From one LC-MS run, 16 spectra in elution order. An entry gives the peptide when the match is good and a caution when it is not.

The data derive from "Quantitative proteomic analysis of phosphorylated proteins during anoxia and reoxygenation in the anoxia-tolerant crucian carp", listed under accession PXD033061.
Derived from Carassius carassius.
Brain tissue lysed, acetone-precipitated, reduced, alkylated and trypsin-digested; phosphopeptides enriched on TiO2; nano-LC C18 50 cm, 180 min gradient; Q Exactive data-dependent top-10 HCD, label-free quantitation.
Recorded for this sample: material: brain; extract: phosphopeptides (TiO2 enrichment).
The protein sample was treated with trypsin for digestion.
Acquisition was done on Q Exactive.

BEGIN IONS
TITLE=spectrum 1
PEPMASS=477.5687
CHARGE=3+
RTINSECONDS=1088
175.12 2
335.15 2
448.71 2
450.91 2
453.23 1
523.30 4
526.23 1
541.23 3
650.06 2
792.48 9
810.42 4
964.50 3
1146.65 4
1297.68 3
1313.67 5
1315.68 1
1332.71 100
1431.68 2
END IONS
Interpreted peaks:
m/z 175.12: y1
m/z 523.30: y5
m/z 541.23: b5-H3PO4
m/z 792.48: y7
m/z 810.42: b7-H3PO4
m/z 964.50: b9-H3PO4
m/z 1146.65: y10-H3PO4
Proposed peptide: GES[Phospho]RELRPGPPR - 90%
Matched intensity: 19%; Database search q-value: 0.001; Source protein: Nuclear receptor coactivator 5-like isoform X1 (LOC113050164, A0A6P6K9V4); Protein positions: 145-156

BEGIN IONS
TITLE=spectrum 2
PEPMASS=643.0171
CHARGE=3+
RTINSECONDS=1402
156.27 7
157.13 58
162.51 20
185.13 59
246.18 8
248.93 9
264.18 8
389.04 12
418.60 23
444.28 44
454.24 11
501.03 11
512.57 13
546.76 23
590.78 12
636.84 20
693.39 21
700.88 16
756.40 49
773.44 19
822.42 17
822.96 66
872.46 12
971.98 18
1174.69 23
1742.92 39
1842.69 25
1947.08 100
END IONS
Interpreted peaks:
m/z 157.13: a2
m/z 185.13: b2
m/z 246.18: y2
m/z 444.28: y4
m/z 636.84: y11++
m/z 693.39: b13-H3PO4++
m/z 700.88: y12++
m/z 756.40: y13-NH3++
m/z 773.44: y14-H3PO4++
m/z 822.42: y14++
m/z 822.96: y15-H3PO4++
m/z 1174.69: y11-H3PO4
m/z 1742.92: y15
Proposed peptide: ALVDQKPSVIKHS[Phospho]PTVK - 85%; ALVDQKPS[Phospho]VIKHSPTVK - 5%
Matched intensity: 59%; Source protein: MAP kinase-activating death domain protein (madd, A0A6P6PR78); Protein positions: 923-939

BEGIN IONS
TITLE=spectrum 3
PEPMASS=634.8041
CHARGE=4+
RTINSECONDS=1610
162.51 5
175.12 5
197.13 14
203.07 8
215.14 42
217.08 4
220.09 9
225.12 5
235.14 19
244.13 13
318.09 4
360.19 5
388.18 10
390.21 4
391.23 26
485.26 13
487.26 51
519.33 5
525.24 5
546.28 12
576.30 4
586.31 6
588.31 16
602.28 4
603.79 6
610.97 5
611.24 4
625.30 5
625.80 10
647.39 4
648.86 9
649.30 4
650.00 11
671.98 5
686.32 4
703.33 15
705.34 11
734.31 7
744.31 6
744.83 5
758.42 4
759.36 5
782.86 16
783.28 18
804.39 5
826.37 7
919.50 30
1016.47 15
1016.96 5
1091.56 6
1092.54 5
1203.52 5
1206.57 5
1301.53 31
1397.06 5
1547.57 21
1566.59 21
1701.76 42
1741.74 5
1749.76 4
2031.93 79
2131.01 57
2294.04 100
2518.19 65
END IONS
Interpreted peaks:
m/z 203.07: internal-SD
m/z 215.14: a2
m/z 225.12: b2-H2O
m/z 388.18: b3-H2O
m/z 391.23: y3
m/z 487.26: b4-H2O
m/z 519.33: y4
m/z 546.28: y10++
m/z 603.79: y11++
m/z 647.39: y5
m/z 758.42: y6-NH3
m/z 782.86: y15++
m/z 919.50: y8
m/z 1016.47: y19++
m/z 1091.56: y10
m/z 1206.57: y11
m/z 1701.76: y16
m/z 2031.93: y19
m/z 2131.01: y20
m/z 2294.04: y21
Proposed peptide: ELYVSDKHGSDVDGDGSQQKPFK - 99%
Matched intensity: 55%; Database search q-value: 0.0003; Source protein: Asparagine--tRNA ligase, cytoplasmic (LOC113039071, A0A6P6IYA5); Protein positions: 13-35

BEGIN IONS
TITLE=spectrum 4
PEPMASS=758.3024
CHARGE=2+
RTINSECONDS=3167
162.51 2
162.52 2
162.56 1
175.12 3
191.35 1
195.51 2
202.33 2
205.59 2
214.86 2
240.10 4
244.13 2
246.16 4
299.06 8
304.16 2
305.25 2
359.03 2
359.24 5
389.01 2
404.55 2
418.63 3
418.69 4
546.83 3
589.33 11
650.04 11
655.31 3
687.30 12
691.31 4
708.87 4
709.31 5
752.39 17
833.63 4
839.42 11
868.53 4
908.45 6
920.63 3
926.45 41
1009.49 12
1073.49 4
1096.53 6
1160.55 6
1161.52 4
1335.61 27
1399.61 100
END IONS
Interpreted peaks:
m/z 175.12: y1
m/z 246.16: y2
m/z 359.24: y3
m/z 589.33: y5
m/z 709.31: precursor-H3PO4++
m/z 752.39: y6
m/z 839.42: y7
m/z 908.45: y8-H2O
m/z 926.45: y8
m/z 1009.49: y9-CH4SO
m/z 1073.49: y9
Proposed peptide: ST[Phospho]SSM[Oxidation]SSYTELAR - 30%; STS[Phospho]SM[Oxidation]SSYTELAR - 25%; S[Phospho]TSSM[Oxidation]SSYTELAR - 25%; STSS[Phospho]M[Oxidation]SSYTELAR - 15%
Source protein: Protein-serine/threonine kinase (LOC113081119, A0A6P6NIM7); Protein positions: 46-58

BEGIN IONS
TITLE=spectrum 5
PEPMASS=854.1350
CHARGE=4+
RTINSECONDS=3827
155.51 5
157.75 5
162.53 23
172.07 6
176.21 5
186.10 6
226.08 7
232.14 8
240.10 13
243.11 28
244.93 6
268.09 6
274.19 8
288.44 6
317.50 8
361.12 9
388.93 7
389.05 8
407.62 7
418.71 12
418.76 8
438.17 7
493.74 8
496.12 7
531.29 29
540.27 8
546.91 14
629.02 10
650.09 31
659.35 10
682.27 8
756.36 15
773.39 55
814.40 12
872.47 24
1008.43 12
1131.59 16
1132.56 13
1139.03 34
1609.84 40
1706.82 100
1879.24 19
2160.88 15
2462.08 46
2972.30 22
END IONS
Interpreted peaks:
m/z 226.08: b2-NH3
m/z 232.14: y2
m/z 243.11: b2
m/z 361.12: internal-MDN
m/z 531.29: y5
m/z 659.35: y6
m/z 756.36: y7-NH3
m/z 773.39: y7
m/z 872.47: y8
m/z 1131.59: y11
Proposed peptide: NQMDNIPEGDHGDQNKSDTSVTSAVNQGLEGR - 60%

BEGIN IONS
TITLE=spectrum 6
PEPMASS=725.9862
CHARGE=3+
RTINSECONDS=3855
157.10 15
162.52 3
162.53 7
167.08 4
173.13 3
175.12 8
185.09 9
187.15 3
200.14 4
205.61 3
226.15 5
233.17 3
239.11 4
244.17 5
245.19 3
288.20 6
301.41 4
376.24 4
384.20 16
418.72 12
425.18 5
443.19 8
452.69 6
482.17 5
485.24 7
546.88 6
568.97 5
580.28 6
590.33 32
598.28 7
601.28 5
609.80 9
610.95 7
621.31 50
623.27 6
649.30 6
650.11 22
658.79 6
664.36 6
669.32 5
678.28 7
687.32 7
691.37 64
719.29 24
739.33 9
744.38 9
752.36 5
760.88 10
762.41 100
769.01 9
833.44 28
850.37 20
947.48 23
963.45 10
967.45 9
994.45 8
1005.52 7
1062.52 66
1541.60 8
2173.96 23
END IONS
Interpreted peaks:
m/z 157.10: internal-PS-CO
m/z 167.08: internal-PS-H2O
m/z 175.12: y1
m/z 185.09: internal-PS
m/z 288.20: y2
m/z 384.20: b4-H3PO4
m/z 482.17: b4
m/z 590.33: y5
m/z 598.28: internal-PSIDNA
m/z 623.27: b12-H3PO4++
m/z 658.79: b13-H3PO4++
m/z 691.37: y6
m/z 719.29: b7-H3PO4
m/z 762.41: y7
m/z 833.44: y8
m/z 947.48: y9
m/z 1062.52: y10
Proposed peptide: TGS[Phospho]RPGT[Phospho]PSIDNAATSNTLR - 50%; T[Phospho]GSRPGT[Phospho]PSIDNAATSNTLR - 45%
Source protein: Transcription initiation factor IIF subunit alpha (LOC113045179, A0A6P6JN83); Protein positions: 428-447

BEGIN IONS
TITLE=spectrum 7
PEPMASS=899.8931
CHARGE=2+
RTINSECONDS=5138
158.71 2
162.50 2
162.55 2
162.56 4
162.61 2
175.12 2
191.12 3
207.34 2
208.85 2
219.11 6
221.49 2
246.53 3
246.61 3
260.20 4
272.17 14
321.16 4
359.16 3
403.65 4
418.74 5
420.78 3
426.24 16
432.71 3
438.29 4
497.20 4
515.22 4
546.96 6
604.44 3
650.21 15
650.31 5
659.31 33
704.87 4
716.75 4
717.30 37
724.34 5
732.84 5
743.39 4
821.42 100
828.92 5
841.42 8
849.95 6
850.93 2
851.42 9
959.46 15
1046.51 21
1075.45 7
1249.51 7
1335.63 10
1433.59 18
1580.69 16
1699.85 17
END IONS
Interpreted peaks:
m/z 175.12: y1
m/z 191.12: a2
m/z 219.11: b2
m/z 272.17: y2
m/z 359.16: internal-PSSS
m/z 426.24: y4
m/z 717.30: y14++
m/z 724.34: b7
m/z 821.42: y8
m/z 1075.45: y10
m/z 1249.51: y12
m/z 1335.63: y14-H3PO4
m/z 1433.59: y14
m/z 1580.69: y15
Proposed peptide: FAFPSSSSS[Phospho]PPNSPGPR - 80%; FAFPSSSS[Phospho]SPPNSPGPR - 15%

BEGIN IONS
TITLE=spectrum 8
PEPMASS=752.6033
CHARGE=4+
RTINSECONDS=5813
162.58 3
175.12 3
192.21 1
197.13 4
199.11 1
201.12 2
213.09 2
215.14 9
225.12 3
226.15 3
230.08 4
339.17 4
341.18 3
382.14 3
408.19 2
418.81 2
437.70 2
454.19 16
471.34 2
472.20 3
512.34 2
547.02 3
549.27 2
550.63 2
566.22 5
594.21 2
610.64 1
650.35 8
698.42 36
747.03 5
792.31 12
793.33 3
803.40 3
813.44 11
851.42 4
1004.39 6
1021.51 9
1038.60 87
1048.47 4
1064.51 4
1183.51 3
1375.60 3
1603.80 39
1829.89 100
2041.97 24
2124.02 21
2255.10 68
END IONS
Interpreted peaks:
m/z 175.12: y1
m/z 199.11: internal-TP
m/z 213.09: internal-PD
m/z 215.14: a2
m/z 225.12: b2-H2O
m/z 226.15: internal-PK
m/z 230.08: internal-ND
m/z 339.17: b3-H2O
m/z 341.18: internal-DPK
m/z 382.14: internal-S[Phospho]LT
m/z 454.19: b4-H2O
m/z 472.20: b4
m/z 566.22: internal-PSHED
m/z 610.64: y16+++
m/z 698.42: y6
m/z 813.44: y7
m/z 1021.51: y18++
m/z 1038.60: y9
m/z 1603.80: y14
m/z 1829.89: y16
m/z 2041.97: y18
Proposed peptide: ELNDIS[Phospho]LTPDPEPSHEDPKDPIAIER - 50%; ELNDISLT[Phospho]PDPEPSHEDPKDPIAIER - 40%
Source protein: Protein RUFY3 isoform X4 (rufy3, A0A6P6K7N9); Protein positions: 44-69

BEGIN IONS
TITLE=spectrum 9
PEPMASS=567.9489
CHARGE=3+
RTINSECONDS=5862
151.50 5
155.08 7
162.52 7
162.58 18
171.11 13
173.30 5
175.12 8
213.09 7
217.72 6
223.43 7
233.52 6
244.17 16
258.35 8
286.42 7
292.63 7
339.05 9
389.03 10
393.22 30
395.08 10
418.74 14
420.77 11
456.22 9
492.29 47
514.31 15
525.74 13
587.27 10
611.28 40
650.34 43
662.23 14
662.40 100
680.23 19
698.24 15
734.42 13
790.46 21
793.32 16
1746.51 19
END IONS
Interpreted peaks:
m/z 171.11: internal-GL
m/z 175.12: y1
m/z 393.22: y3
m/z 492.29: y4
m/z 662.40: y6
m/z 680.23: b6-H2O
m/z 790.46: y7
m/z 793.32: b7-H2O
Proposed peptide: RAS[Phospho]DTSLTQGLVAFR - 65%; RASDT[Phospho]SLTQGLVAFR - 10%; RASDTS[Phospho]LTQGLVAFR - 10%

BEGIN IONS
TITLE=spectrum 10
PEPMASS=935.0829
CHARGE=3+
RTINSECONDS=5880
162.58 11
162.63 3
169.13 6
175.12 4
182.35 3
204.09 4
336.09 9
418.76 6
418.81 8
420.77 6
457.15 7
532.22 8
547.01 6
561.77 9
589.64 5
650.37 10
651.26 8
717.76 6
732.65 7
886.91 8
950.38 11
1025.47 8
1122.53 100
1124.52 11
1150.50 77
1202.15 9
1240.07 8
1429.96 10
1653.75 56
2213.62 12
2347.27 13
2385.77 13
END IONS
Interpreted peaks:
m/z 336.09: internal-PGT[Phospho]
m/z 457.15: internal-PDED
m/z 532.22: internal-PGT[Phospho]PV
m/z 561.77: y10++
m/z 651.26: b5
m/z 950.38: b8
m/z 1025.47: y9
m/z 1122.53: y10
m/z 1150.50: b10
m/z 1653.75: y15
Proposed peptide: SYRDEPSDLSPGT[Phospho]PVPDEDSVVFSK - 60%

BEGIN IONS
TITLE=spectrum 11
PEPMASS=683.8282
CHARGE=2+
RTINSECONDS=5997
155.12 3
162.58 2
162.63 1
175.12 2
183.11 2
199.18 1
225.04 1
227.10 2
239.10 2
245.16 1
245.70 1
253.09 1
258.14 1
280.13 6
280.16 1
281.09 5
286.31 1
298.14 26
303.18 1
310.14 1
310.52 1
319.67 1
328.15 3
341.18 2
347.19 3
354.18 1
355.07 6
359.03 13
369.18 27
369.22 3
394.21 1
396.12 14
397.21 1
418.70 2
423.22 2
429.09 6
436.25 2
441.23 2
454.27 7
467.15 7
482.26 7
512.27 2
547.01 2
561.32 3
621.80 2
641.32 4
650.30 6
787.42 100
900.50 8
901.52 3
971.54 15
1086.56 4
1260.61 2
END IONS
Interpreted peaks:
m/z 183.11: b2-H3PO4
m/z 227.10: internal-PE
m/z 253.09: a2
m/z 258.14: y2-H2O
m/z 281.09: b2
m/z 298.14: b3-H3PO4
m/z 310.14: internal-PET-H2O
m/z 328.15: internal-PET
m/z 347.19: y3
m/z 369.18: b4-H3PO4
m/z 394.21: y7++
m/z 396.12: b3
m/z 397.21: internal-DAIP
m/z 441.23: internal-IPET
m/z 467.15: b4
m/z 482.26: b5-H3PO4
m/z 512.27: internal-PETIA
m/z 561.32: y5
m/z 641.32: internal-PETIAE
m/z 787.42: y7
m/z 900.50: y8
m/z 971.54: y9
m/z 1086.56: y10
Proposed peptide: S[Phospho]LDAIPETIAEK - 99%
Matched intensity: 74%; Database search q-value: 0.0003; Source protein: Phosphoinositide phospholipase C (LOC113115682, A0A6P6QZY2); Protein positions: 1081-1092

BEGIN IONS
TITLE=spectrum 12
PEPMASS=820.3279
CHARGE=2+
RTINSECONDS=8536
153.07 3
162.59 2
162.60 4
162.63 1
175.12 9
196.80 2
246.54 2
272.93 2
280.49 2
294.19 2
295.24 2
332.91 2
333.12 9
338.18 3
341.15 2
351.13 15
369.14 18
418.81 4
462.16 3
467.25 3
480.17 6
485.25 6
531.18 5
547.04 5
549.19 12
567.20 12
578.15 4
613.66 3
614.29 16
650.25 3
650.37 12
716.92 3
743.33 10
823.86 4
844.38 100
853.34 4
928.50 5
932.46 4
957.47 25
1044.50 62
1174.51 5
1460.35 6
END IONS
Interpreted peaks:
m/z 175.12: y1
m/z 338.18: y2
m/z 369.14: b4-H3PO4
m/z 485.25: y3
m/z 578.15: b5-H2O
m/z 614.29: y4
m/z 743.33: y5
m/z 844.38: y6
m/z 957.47: y7
m/z 1044.50: y8
Proposed peptide: [Gln->pyro-Glu]-QSS[Phospho]TESITEEFYR - 55%; [Gln->pyro-Glu]-QS[Phospho]STESITEEFYR - 30%; [Gln->pyro-Glu]-QSST[Phospho]ESITEEFYR - 15%

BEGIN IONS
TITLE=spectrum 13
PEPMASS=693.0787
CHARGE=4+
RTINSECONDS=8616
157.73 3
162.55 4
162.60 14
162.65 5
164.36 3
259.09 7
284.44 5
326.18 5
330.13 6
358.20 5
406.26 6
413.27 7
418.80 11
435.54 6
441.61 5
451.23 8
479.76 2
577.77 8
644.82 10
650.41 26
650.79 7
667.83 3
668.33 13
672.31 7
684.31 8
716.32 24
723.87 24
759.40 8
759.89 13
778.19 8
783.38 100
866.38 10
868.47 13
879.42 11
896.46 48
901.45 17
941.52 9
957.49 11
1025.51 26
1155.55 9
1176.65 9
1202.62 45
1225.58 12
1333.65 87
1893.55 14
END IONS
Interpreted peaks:
m/z 259.09: internal-EE
m/z 330.13: internal-EEA
m/z 358.20: y3-H3PO4
m/z 451.23: y8-H3PO4++
m/z 577.77: b10++
m/z 650.79: y11++
m/z 716.32: y12++
m/z 723.87: y13-H3PO4++
m/z 759.40: y14-H3PO4++
m/z 783.38: b7
m/z 868.47: a8
m/z 879.42: b8-NH3
m/z 896.46: b8
m/z 901.45: y8-H3PO4
m/z 1025.51: b9
m/z 1202.62: y11-H3PO4
m/z 1225.58: b11
m/z 1333.65: y12-H3PO4
Proposed peptide: VIHDNFGIEEALMTTVHAYTAT[Phospho]QK - 75%; VIHDNFGIEEALMTTVHAYT[Phospho]ATQK - 15%
Source protein: Glyceraldehyde-3-phosphate dehydrogenase (LOC113059250, A0A6P6LIX5); Protein positions: 163-186

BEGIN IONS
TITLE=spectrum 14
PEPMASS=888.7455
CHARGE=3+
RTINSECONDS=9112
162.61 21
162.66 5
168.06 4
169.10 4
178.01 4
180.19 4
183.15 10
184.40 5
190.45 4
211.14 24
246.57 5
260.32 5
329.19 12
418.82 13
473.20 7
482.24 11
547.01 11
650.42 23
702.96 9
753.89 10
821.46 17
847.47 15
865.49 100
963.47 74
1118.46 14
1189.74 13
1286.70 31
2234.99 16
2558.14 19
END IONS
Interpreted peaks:
m/z 169.10: internal-PA
m/z 183.15: internal-PL-CO
m/z 211.14: internal-PL
m/z 329.19: y3
m/z 482.24: y9++
m/z 865.49: y9-H3PO4
m/z 963.47: y9
m/z 1118.46: b9
m/z 1286.70: y12
Proposed peptide: [Acetyl]-MDVKDQC[Carbamidomethyl]AQMEPLLPAVVTS[Phospho]PGR - 50%; [Acetyl]-MDVKDQC[Carbamidomethyl]AQMEPLLPAVVT[Phospho]SPGR - 10%

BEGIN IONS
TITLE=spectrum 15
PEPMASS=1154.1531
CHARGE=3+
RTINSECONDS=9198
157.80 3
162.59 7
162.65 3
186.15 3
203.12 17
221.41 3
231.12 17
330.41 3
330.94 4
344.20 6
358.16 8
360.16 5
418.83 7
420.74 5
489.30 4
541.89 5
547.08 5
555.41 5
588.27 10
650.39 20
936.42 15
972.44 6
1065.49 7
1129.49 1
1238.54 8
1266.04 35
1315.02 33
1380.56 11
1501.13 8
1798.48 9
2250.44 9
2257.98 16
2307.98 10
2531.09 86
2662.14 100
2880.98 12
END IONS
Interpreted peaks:
m/z 203.12: a2
m/z 231.12: b2
m/z 344.20: b3
m/z 358.16: internal-LED
m/z 360.16: internal-DIM
m/z 588.27: b5
m/z 972.44: b9-H2O
m/z 1129.49: y18-H3PO4++
m/z 1266.04: y21-H3PO4++
m/z 1315.02: y21++
m/z 1380.56: y22++
m/z 2257.98: y18-H3PO4
Proposed peptide: MVLEDIMGTDEWAPLDEQTET[Phospho]EEEERER - 45%; MVLEDIMGTDEWAPLDEQT[Phospho]ETEEEERER - 45%
Source protein: Secretogranin-2-like (LOC113058785, A0A6P6LDS2); Protein positions: 262-289

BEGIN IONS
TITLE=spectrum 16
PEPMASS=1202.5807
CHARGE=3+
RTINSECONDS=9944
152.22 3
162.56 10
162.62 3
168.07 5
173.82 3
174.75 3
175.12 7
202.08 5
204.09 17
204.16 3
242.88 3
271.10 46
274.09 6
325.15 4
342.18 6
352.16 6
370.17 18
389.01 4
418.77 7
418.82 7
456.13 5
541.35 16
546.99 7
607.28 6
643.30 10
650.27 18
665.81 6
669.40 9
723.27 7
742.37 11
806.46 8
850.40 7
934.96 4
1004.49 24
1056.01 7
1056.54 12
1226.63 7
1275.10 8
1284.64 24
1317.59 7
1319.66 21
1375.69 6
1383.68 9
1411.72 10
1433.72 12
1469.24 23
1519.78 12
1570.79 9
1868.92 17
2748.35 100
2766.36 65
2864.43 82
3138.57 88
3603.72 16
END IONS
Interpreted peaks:
m/z 175.12: y1
m/z 202.08: b2
m/z 271.10: b3-H3PO4
m/z 370.17: b4-H3PO4
m/z 541.35: y5
m/z 643.30: b7-H3PO4
m/z 669.40: y6
m/z 723.27: b7-H2O
m/z 742.37: b8-H3PO4
m/z 806.46: y7
m/z 934.96: y17++
m/z 1226.63: y22++
m/z 1319.66: y24++
m/z 1383.68: y25++
m/z 1411.72: y12
m/z 1868.92: y17
m/z 2748.35: y25-H2O
m/z 2766.36: y25
m/z 3138.57: y29
Proposed peptide: SNS[Phospho]VTTAVQADLDLLEGLGDDQFTQTHQGPIVR - 55%; SNSVT[Phospho]TAVQADLDLLEGLGDDQFTQTHQGPIVR - 15%; S[Phospho]NSVTTAVQADLDLLEGLGDDQFTQTHQGPIVR - 10%; SNSVTT[Phospho]AVQADLDLLEGLGDDQFTQTHQGPIVR - 10%
Source protein: Disks large-associated protein 1-like isoform X1 (LOC113042336, A0A6P6JBR0); Protein positions: 740-772